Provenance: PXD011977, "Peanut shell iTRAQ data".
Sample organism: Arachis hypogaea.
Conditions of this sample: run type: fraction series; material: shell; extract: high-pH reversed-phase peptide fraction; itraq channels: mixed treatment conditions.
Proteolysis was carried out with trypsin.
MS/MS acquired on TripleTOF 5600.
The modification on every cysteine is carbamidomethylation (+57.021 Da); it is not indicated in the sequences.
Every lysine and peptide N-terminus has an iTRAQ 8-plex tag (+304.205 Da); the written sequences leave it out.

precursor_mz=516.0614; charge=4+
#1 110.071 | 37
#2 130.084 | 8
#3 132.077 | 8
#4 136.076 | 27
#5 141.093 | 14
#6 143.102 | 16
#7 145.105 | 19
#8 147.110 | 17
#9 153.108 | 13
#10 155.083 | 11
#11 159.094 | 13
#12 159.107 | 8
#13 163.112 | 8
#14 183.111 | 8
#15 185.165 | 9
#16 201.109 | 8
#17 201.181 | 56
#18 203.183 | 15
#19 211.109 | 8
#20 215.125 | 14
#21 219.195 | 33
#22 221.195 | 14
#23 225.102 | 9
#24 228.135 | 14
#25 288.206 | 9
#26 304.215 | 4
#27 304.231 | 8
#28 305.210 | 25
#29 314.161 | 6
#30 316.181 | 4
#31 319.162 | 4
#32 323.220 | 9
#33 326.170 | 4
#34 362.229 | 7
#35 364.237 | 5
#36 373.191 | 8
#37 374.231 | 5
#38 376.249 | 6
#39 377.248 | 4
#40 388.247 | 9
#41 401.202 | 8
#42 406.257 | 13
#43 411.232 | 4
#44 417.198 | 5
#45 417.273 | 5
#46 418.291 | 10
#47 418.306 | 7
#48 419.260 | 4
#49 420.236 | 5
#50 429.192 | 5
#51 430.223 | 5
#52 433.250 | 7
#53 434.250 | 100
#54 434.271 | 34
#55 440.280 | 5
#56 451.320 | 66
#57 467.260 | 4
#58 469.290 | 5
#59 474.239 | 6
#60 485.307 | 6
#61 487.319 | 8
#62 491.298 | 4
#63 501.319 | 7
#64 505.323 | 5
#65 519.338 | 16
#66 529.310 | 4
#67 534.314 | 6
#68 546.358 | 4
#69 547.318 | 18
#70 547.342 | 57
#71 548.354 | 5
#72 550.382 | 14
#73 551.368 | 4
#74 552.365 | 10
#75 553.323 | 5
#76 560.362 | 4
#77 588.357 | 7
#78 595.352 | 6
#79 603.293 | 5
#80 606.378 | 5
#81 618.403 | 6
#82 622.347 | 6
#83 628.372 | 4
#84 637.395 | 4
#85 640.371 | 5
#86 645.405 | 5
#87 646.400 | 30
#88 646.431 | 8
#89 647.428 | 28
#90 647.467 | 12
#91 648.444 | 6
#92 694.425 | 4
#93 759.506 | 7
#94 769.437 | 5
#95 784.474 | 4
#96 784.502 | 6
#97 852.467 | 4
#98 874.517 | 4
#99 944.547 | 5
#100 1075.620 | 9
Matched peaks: 451.320 (y1 +K), 550.382 (y2 +V), 647.428 (y3 +P), 784.502 (y4 +H), 1075.620 (y7 +GFS), 434.250 (b1 +E), 547.342 (b2 +I), 646.400 (b3 +V), 759.506 (b4 +L), 529.310 (y7-H2O^2), 406.257 (a1), 519.338 (a2), 618.403 (a3), 429.192 (internal GFSH), 110.071 (imm(H)), 305.210 (intact tag)
Proposed peptides: {"EIVLNLGFSHPVK": "99%"}
Modifications: only the fixed ones; Molecular formula: C82[13C]14H157N23[15N]2O24; Monoisotopic mass: 2060.2244 Da; Precursor mass error: -3.8 ppm; Bonds covered: 9 of 12; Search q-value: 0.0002; Protein: Large ribosomal subunit protein uL6c (Ahy_B02g060422, A0A445AIG8); Position in protein: 150-162; Protein's organism: Arachis hypogaea; Stretches of unproven order: N5-L6, G7-S9